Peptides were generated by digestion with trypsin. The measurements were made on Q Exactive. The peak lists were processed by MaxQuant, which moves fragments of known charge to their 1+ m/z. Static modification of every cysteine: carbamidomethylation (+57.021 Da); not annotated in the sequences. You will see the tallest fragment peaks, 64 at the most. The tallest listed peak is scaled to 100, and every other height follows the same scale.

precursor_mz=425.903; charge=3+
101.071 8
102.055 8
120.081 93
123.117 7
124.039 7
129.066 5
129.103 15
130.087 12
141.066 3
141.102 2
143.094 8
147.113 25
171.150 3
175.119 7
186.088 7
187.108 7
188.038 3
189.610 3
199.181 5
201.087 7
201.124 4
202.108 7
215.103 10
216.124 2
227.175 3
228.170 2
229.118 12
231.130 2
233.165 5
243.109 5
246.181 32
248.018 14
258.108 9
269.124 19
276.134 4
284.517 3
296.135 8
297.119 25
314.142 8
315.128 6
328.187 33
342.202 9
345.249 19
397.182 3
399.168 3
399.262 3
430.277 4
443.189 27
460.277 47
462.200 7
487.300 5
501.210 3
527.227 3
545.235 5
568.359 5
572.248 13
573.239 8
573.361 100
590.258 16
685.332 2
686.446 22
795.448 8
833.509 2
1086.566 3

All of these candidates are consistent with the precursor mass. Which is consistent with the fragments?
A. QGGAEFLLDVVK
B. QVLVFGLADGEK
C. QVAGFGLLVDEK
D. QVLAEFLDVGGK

A (QGGAEFLLDVVK).

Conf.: very high, 99%
Ion assignments: 573.361 y(5), 120.081 Imm-F, 460.277 y(4), 328.187 internal LDV, 246.181 y(2), 443.189 b(5), 297.119 b(4)-NH3, 147.113 y(1), 686.446 y(6), 345.249 y(3), 590.258 b(6), 129.103 y(1)-H2O, 572.248 b(6)-H2O, 229.118 internal LD, 130.087 y(1)-NH3, 215.103 internal DV, 342.202 internal LLD, 258.108 internal GAE, 296.135 b(4)-H2O, 101.071 a(1), 102.055 Imm-E, 186.088 b(2), 201.087 internal AE, 187.108 internal DV-CO, 315.128 internal GGAE, 199.181 internal LL-CO, 129.066 internal GA, 243.109 b(3), 201.124 internal LD-CO, 227.175 internal LL, 228.170 y(2)-H2O, 833.509 y(7), 685.332 b(7)-H2O